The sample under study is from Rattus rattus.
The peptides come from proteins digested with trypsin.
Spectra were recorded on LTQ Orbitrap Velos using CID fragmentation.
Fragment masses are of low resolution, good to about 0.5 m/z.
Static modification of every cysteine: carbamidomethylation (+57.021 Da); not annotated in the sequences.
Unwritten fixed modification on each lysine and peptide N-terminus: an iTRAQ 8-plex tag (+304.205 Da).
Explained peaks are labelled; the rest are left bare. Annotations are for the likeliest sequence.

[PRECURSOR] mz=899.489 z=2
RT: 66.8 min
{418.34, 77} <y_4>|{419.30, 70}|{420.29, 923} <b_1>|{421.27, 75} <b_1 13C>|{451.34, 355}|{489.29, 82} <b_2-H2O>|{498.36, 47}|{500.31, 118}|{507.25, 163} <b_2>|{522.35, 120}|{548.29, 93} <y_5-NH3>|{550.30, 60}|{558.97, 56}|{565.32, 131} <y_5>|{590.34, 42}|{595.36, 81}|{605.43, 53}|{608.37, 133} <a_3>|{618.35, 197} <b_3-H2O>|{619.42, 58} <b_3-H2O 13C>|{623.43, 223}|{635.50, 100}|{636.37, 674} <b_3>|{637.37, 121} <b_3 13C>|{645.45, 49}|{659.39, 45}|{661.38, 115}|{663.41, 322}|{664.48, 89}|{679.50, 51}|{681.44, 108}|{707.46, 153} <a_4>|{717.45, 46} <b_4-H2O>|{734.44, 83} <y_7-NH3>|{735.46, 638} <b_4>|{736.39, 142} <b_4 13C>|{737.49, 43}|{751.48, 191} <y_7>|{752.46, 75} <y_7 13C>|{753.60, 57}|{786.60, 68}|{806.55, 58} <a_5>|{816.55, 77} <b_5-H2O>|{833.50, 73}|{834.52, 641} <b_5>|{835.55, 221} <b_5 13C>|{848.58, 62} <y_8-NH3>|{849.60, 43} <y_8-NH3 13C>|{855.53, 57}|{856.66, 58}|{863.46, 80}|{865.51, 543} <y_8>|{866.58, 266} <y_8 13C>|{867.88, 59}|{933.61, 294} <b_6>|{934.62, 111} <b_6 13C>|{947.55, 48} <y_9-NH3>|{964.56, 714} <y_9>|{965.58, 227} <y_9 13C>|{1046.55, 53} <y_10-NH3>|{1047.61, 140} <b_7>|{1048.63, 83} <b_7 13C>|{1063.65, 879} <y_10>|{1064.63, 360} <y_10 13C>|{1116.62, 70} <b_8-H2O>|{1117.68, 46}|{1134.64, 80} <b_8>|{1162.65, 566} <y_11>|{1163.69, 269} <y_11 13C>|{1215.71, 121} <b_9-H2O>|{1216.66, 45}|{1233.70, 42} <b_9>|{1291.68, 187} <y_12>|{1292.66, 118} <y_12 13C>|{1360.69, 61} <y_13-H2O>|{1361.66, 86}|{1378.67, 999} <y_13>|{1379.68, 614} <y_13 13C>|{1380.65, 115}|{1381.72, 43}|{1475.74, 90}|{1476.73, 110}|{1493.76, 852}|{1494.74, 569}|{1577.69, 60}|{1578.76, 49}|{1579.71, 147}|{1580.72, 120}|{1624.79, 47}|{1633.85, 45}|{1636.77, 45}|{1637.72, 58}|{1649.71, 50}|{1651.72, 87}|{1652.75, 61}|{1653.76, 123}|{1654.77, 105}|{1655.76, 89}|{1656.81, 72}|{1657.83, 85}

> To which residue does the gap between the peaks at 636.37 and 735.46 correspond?
A gap of 99.09 fits valine (V), residue mass 99.07.

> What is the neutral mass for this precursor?
1796.963 Da, obtained as 2 × (m/z − 1.00728).

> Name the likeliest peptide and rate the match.
DSEVVVNSVFTAAR, probability 90%

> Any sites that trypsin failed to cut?
Missed sites: 0.

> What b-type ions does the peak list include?
b1, b2, b3, b4, b5, b6, b7, b8 and b9.